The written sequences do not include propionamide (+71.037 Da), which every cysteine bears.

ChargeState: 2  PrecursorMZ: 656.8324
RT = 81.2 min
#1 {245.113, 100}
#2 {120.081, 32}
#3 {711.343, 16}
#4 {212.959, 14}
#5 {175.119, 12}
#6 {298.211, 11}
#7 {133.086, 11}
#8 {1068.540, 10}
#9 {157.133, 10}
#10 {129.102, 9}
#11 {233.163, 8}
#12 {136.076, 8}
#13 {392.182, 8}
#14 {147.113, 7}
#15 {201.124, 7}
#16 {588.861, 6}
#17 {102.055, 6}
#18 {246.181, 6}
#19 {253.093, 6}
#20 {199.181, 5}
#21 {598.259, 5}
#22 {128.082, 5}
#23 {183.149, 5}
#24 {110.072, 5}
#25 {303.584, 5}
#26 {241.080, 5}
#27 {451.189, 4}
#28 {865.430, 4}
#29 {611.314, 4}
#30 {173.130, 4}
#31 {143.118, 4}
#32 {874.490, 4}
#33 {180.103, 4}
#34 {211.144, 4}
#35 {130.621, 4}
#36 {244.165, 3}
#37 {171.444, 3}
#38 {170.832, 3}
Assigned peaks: [(245.113, "y_2 +PE"), (392.182, "y_3 +F"), (253.093, "b_2 +HD"), (451.189, "b_4 +PT"), (598.259, "b_5 +F"), (711.343, "b_6 +L"), (1068.540, "b_9 +PLF"), (183.149, "internal-LP-CO"), (211.144, "internal-LP"), (102.055, "Imm-E"), (110.072, "Imm-H"), (120.081, "Imm-F")]
Likeliest peptide: HDPTFLPLFPE - 99%
Modified residues: none
Mass error: +0.2 ppm
Source protein: Sushi domain containing 2 (SUSD2, F1MSE7)
Position in protein: 682-692
Species: Bos taurus
Cleavage: one end was not made by the enzyme
Stretches of unproven order: H1-D2, P3-T4, P7-L8, P10-E11

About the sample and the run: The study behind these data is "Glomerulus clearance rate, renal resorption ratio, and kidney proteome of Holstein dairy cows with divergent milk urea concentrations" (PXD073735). Source species: Bos taurus. Experimental condition: strain: German Holstein; material: kidney cortex and medulla; medium: total mixed ration, 15% crude protein. Proteolysis: trypsin. Mass spectrometer: Q Exactive HF.